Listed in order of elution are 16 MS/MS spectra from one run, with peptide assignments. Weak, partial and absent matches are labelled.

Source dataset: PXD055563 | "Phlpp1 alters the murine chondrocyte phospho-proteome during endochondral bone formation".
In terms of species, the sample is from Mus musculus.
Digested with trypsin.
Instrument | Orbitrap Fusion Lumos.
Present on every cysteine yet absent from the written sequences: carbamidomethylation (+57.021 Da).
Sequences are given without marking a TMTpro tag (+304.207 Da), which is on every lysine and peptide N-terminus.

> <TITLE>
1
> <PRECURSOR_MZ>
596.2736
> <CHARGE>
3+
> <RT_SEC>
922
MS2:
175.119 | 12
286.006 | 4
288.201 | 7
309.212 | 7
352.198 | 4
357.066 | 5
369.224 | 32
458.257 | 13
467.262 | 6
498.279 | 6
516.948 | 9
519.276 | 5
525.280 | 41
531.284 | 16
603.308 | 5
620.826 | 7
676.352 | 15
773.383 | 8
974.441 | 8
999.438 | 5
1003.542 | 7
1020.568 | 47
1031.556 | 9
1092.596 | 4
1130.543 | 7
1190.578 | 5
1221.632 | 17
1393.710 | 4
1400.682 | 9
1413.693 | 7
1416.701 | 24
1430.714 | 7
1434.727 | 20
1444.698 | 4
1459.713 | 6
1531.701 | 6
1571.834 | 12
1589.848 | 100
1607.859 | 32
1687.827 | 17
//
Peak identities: 175.12: y1; 369.22: y3; 309.21: b2^2; 352.20: y3-17; 676.35: y6-98; 458.26: b6-98^2
Peptide call: RRS(ph)GGDTHS(ph)PPR (confidence 85%) / none of these (confidence 15%)
Chemical formula: C60[13C]7H114N24[15N]2O27P2 | Error: -0.4 ppm | Cleavages seen: 3 of 11 | Taxon: Mus musculus | Order not shown by the fragments: R1-R2, S3-S9

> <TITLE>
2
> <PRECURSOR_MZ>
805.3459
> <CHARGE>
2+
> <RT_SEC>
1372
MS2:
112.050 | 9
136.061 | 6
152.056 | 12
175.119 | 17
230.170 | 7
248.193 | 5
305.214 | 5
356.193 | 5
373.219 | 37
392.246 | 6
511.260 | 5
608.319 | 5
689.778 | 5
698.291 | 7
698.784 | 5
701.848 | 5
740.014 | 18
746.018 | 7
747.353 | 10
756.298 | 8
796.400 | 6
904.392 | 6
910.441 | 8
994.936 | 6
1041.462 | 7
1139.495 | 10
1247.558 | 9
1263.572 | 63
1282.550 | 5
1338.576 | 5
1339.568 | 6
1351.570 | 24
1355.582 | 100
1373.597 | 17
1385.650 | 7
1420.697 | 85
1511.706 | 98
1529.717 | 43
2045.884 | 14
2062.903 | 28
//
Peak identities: 175.12: y1; 373.22: y3; 392.25: b1; 608.32: b3; 796.40: b5; 910.44: b6; 356.19: y3-17; 904.39: y8-98; 1139.50: b8-98; 305.21: tag ion
Peptide call: SSESTNCS(ph)PTR (confidence 90%)
Chemical formula: C53[13C]7H102N17[15N]2O28PS | Error: -0.2 ppm | Cleavages seen: 6 of 10 | Taxon: Mus musculus | Order not shown by the fragments: S2-E3, S4-T5, C7-S8, P9-T10

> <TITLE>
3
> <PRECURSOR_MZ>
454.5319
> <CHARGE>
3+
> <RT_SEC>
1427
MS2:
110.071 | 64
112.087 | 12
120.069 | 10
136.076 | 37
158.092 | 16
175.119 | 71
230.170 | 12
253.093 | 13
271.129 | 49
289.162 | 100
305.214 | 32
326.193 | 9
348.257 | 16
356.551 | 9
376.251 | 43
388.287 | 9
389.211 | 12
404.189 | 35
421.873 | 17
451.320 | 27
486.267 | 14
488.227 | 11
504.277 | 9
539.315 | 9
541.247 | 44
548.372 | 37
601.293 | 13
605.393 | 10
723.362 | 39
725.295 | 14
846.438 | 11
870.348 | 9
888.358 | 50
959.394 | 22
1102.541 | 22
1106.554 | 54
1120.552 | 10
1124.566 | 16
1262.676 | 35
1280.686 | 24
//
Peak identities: 175.12: y1; 289.16: y2; 404.19: y3; 541.25: y4; 271.13: y4^2; 376.25: b1; 539.32: b2; 158.09: y1-17; 725.30: y6-98; 888.36: y7-98; 723.36: b4-98; 488.23: b6-98^2; 348.26: a1; 421.87: p-98^3; 253.09: internal-DH; 110.07: H immonium; 112.09: R-17 immonium; 136.08: Y immonium; 305.21: tag ion
Peptide call: AYS(ph)DHDNR (confidence 99%)
Chemical formula: C47[13C]7H82N15[15N]2O22P | Error: +0.4 ppm | Cleavages seen: 6 of 7 | Taxon: Mus musculus | Order not shown by the fragments: S3-D4

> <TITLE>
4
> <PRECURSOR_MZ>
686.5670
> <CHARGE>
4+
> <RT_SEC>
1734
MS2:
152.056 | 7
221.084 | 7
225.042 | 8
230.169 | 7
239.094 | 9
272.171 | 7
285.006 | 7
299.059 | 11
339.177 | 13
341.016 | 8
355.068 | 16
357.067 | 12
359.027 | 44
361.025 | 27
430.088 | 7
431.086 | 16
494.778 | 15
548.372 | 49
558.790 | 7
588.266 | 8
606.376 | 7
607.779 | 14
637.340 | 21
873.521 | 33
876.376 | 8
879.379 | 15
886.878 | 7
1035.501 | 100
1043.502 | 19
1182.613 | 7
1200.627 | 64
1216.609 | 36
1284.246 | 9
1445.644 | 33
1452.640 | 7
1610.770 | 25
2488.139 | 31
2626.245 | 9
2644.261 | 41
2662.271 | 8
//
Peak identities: 873.52: y4; 494.78: y5^2; 1200.63: y7; 1035.50: b6; 1182.61: y7-18; 1610.77: y11-98; 1445.64: b10-98; 886.88: b13-98^2
Peptide call: RSNEEDPES(ph)DPDDHEKR (confidence 90%)
Chemical formula: C96[13C]14H174N29[15N]4O46P | Error: +0.3 ppm | Cleavages seen: 4 of 16 | Taxon: Mus musculus | Order not shown by the fragments: R1-D6, P7-D10, P11-D12, H14-R17

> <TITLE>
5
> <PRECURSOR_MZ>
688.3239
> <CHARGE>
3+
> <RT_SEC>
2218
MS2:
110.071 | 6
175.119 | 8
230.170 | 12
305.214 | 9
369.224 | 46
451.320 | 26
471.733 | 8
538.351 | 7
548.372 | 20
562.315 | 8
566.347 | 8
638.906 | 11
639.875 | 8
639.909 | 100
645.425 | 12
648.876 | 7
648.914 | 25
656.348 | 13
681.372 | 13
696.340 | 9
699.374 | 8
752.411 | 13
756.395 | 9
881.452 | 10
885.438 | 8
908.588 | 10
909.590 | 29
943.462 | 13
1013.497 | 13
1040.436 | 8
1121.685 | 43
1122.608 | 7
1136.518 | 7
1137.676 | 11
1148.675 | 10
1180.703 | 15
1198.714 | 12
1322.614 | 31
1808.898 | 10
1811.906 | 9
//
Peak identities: 451.32: y1; 566.35: y2; 681.37: y3; 752.41: y4; 881.45: y5; 1040.44: b7; 562.32: b3-98; 699.37: b4-98; 756.40: b5-98; 885.44: b6-98; 471.73: b7-98^2; 1013.50: b8-98; 110.07: H immonium; 305.21: tag ion
Peptide call: SS(ph)THGEGAAEADDK (confidence 45%) / SST(ph)HGEGAAEADDK (confidence 30%) / S(ph)STHGEGAAEADDK (confidence 20%)
Taxon: Mus musculus

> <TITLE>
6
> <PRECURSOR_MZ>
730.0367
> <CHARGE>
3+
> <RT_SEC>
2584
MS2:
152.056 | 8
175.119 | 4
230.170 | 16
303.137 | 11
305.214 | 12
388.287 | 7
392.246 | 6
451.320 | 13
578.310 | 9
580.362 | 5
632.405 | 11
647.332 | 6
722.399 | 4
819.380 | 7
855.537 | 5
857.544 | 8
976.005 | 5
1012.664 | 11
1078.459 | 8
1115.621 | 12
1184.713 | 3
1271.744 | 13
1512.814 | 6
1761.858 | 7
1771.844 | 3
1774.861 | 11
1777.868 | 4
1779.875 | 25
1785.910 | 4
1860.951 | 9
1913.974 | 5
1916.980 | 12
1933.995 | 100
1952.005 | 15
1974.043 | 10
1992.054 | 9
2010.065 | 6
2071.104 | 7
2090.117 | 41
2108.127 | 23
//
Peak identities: 451.32: y1; 580.36: y2; 1012.66: y3; 1184.71: y5; 1271.74: y6; 722.40: y8^2; 392.25: b1; 578.31: b3; 1512.81: y9-98; 647.33: b4-98; 819.38: b6-98; 1078.46: b9-98; 305.21: tag ion
Peptide call: SADS(ph)GDSGDKEK (confidence 99%)
Chemical formula: C69[13C]21H150N17[15N]6O36P | Error: +0.2 ppm | Cleavages seen: 8 of 11 | Taxon: Mus musculus | Order not shown by the fragments: A2-D3, G5-D6, G8-D9

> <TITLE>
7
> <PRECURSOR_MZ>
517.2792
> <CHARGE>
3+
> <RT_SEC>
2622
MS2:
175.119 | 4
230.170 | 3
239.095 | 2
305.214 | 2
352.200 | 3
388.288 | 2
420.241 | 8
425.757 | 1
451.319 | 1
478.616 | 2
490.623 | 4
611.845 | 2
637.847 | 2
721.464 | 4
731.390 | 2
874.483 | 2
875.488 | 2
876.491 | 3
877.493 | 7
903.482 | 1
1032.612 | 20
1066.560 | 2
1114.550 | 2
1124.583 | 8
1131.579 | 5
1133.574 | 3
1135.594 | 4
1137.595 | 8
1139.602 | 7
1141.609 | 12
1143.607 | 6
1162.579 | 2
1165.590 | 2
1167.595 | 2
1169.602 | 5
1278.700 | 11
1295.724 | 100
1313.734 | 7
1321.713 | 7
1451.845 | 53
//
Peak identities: 175.12: y1; 721.46: y3; 425.76: y4^2; 420.24: b1; 1032.61: y6-98; 731.39: b4-98; 305.21: tag ion
Peptide call: DIS(ph)ENKR (confidence 90%)
Chemical formula: C50[13C]14H111N14[15N]4O23P | Error: -0.0 ppm | Cleavages seen: 4 of 6 | Taxon: Mus musculus | Order not shown by the fragments: I2-S3, N5-K6

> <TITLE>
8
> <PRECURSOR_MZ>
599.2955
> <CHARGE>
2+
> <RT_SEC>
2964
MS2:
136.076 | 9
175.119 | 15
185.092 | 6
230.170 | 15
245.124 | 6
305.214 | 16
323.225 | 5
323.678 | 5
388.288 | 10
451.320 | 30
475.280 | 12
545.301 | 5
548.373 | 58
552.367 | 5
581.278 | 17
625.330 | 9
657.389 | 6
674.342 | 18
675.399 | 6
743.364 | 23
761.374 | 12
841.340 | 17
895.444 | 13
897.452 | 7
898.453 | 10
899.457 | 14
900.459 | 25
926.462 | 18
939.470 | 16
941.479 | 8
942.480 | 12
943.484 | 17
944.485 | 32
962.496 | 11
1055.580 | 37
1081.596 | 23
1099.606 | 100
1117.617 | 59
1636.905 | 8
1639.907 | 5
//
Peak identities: 175.12: y1; 625.33: y5; 245.12: y2-17; 475.28: b2-98; 675.40: b4-98; 136.08: Y immonium; 305.21: tag ion
Peptide call: TS(ph)LSYSR (confidence 45%) / T(ph)SLSYSR (confidence 40%)
Taxon: Mus musculus

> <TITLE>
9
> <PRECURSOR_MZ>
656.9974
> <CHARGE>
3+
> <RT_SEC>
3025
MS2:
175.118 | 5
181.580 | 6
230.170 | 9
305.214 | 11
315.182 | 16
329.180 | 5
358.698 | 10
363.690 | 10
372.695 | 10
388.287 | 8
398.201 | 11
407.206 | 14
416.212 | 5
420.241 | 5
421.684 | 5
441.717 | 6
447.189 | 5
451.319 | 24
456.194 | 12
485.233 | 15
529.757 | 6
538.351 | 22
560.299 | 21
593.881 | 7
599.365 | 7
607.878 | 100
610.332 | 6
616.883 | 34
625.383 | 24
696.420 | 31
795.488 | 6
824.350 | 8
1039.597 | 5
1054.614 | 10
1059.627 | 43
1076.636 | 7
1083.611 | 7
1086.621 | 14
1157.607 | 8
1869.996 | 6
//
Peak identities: 451.32: y1; 538.35: y2; 625.38: y3; 696.42: y4; 795.49: y5; 420.24: b1; 560.30: b3-98; 824.35: b5-18; 329.18: internal-SAVA; 305.21: tag ion
Peptide call: DAS(ph)PSSSSAVASSK (confidence 99%)
Chemical formula: C66[13C]14H136N17[15N]4O33P | Error: +0.3 ppm | Cleavages seen: 6 of 13 | Taxon: Mus musculus | Order not shown by the fragments: A2-A9

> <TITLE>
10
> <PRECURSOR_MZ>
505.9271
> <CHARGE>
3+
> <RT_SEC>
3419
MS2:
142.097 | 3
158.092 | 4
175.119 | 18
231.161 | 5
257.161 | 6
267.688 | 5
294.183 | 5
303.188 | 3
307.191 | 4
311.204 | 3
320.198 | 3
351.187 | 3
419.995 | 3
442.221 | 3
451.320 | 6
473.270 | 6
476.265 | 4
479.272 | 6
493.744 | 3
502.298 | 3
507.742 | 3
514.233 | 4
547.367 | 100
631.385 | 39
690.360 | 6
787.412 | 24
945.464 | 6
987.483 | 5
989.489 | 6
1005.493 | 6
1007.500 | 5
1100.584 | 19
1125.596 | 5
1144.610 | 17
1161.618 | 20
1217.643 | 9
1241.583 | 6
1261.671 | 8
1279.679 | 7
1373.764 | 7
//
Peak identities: 175.12: y1; 502.30: y4; 690.36: y6; 787.41: y7; 231.16: b1^2; 442.22: b5^2; 507.74: b6^2; 158.09: y1-17; 257.16: y2-17; 631.39: b3-98; 1144.61: b8-98; 473.27: p-98^3; 514.23: internal-PGMID
Peptide call: RTS(ph)PGMIDVR (confidence 90%) / RT(ph)SPGMIDVR (confidence 10%)
Chemical formula: C54[13C]7H108N17[15N]2O21PS | Error: -0.4 ppm | Cleavages seen: 6 of 9 | Taxon: Mus musculus | Order not shown by the fragments: T2-S3, I7-V9

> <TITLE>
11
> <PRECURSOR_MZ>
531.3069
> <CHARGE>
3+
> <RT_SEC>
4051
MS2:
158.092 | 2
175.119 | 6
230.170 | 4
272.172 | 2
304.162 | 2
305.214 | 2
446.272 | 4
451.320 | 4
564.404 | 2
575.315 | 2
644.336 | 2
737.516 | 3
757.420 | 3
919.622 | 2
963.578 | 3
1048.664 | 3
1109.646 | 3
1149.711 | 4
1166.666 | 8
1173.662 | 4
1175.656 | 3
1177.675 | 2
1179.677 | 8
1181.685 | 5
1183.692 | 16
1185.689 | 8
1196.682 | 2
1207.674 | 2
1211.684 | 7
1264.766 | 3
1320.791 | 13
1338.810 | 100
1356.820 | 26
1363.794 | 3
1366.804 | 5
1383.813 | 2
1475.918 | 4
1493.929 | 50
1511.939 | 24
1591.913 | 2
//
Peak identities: 175.12: y1; 446.27: y4; 575.32: y5; 737.52: b1; 158.09: y1-17; 644.34: y6-98; 757.42: y7-98; 919.62: b3-98; 1048.66: b4-98; 1149.71: b5-98; 1591.91: p; 305.21: tag ion
Peptide call: KLS(ph)ETLGR (confidence 90%)
Chemical formula: C54[13C]14H121N14[15N]4O22P | Error: -0.2 ppm | Cleavages seen: 4 of 7 | Taxon: Mus musculus | Order not shown by the fragments: L2-S3, T5-G7

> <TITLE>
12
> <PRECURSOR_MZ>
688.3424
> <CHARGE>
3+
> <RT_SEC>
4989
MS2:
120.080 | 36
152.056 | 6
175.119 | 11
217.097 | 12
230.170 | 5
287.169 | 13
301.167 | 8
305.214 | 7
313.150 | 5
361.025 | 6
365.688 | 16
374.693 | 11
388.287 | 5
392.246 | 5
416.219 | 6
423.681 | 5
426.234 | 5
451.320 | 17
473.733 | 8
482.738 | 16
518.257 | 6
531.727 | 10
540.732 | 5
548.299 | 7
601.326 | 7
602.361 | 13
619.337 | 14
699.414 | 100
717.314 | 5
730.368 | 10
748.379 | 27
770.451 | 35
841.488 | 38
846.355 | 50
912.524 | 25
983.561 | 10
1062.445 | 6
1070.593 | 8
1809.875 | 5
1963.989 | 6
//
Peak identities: 175.12: y1; 602.36: y6; 699.41: y7; 770.45: y8; 841.49: y9; 912.52: y10; 983.56: y11; 1070.59: y12; 392.25: b1; 717.31: b4; 846.36: b5; 548.30: b3-98; 619.34: b4-98; 748.38: b5-98; 1062.45: b7-18; 313.15: internal-APGS; 426.23: internal-PGSAL; 120.08: F immonium; 305.21: tag ion
Peptide call: SS(ph)SAEFSAAAAPGSALVR (confidence 60%) / SSS(ph)AEFSAAAAPGSALVR (confidence 40%)
Taxon: Mus musculus

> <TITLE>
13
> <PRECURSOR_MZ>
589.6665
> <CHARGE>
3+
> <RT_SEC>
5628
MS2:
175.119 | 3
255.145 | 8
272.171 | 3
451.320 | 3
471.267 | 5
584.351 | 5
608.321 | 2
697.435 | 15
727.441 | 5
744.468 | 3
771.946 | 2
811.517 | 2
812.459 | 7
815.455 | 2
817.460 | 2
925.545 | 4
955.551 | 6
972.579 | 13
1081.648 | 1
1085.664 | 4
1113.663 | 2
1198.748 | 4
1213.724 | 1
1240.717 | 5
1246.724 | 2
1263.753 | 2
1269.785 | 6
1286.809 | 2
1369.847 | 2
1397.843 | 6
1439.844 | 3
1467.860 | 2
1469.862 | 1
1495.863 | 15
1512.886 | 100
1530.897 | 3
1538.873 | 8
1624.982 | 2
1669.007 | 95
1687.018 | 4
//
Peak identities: 175.12: y1; 272.17: y2; 471.27: y4; 584.35: y5; 697.44: y6; 812.46: y7; 925.55: y8; 1081.65: y9; 255.15: y2-17; 1263.75: y11-98; 744.47: b4-98; 972.58: b6-98; 1085.66: b7-98; 1198.75: b8-98; 1269.79: b9-98; 1397.84: b10-98
Peptide call: TIS(ph)RIDLLAQPR (confidence 60%) / T(ph)ISRIDLLAQPR (confidence 40%)
Taxon: Mus musculus

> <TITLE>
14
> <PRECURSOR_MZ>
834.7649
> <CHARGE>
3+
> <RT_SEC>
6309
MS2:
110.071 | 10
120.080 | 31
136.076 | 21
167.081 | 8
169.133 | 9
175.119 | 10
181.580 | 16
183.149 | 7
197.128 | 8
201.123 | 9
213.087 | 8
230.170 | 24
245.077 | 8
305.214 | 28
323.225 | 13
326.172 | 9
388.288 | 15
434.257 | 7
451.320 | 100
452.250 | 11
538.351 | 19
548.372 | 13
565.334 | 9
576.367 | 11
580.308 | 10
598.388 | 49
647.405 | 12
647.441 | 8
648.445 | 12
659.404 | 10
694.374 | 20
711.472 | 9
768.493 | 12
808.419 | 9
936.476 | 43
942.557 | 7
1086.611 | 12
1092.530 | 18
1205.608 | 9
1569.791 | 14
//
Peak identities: 451.32: y1; 598.39: y2; 711.47: y3; 768.49: y4; 942.56: y6; 1086.61: y8; 452.25: b1; 565.33: b2; 694.37: b3; 808.42: b4; 936.48: b5; 1092.53: b7-98; 1205.61: b8-98; 201.12: internal-LS; 120.08: F immonium; 305.21: tag ion
Peptide call: M(ox)LENQSS(ph)LLSGSSGIFK (confidence 60%) / M(ox)LENQS(ph)SLLSGSSGIFK (confidence 35%)
Taxon: Mus musculus

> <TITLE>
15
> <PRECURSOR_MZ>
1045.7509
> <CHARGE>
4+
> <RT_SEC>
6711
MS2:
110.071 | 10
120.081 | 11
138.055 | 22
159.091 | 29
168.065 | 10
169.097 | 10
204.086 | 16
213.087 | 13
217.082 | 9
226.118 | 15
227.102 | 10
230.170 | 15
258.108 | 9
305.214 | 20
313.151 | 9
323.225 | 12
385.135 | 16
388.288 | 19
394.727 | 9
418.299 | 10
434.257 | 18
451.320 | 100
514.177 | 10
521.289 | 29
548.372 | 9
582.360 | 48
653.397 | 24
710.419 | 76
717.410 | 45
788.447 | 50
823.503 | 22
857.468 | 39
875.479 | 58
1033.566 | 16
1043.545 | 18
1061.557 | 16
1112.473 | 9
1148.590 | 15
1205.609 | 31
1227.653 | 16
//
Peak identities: 451.32: y1; 582.36: y2; 653.40: y3; 710.42: y4; 823.50: y5; 1227.65: y9; 434.26: b1; 521.29: b2; 717.41: b4; 788.45: b5; 875.48: b6; 1061.56: b7; 1148.59: b8; 1205.61: b9; 857.47: b6-18; 1043.55: b7-18; 1033.57: a7; 169.10: internal-PA; 213.09: internal-PD; 217.08: internal-ES; 226.12: internal-GPA; 227.10: internal-EP; 258.11: internal-QE; 313.15: internal-SGPA; 385.14: internal-PDGD; 514.18: internal-PDGDE; 159.09: W immonium; 305.21: tag ion
Peptide call: ESPVASWSGPALQEPDGDELS(ph)ESSLSTSELGAMK (confidence 30%) / ESPVASWSGPALQEPDGDELSES(ph)SLSTSELGAMK (confidence 25%) / ESPVASWSGPALQEPDGDELSESS(ph)LSTSELGAMK (confidence 25%) / none of these (confidence 20%)
Taxon: Mus musculus

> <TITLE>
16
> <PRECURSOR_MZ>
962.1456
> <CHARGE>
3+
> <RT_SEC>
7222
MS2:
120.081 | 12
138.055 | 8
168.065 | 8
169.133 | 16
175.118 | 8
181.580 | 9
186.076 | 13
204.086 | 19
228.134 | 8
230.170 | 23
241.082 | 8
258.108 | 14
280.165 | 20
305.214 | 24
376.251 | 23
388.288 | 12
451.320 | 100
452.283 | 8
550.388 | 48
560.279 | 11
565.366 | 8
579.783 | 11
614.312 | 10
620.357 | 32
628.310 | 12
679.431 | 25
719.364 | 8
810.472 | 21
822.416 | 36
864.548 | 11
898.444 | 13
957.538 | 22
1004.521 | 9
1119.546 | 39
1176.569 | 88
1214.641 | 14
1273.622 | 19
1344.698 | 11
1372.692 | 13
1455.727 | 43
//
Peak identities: 451.32: y1; 550.39: y2; 679.43: y3; 810.47: y4; 957.54: y5; 1214.64: y7; 620.36: b3; 822.42: b5; 1004.52: b7-98; 1119.55: b8-98; 1176.57: b9-98; 1273.62: b10-98; 1372.69: b11-98; 228.13: internal-VQ; 258.11: internal-QE; 120.08: F immonium; 305.21: tag ion
Peptide call: SLDSDLS(ph)DGPVTVQEFMEVK (confidence 98%)
Chemical formula: C110[13C]14H201N24[15N]4O45PS | Error: +1.4 ppm | Cleavages seen: 8 of 19 | Taxon: Mus musculus | Order not shown by the fragments: S1-D3, S4-D5, L6-V13, Q14-E15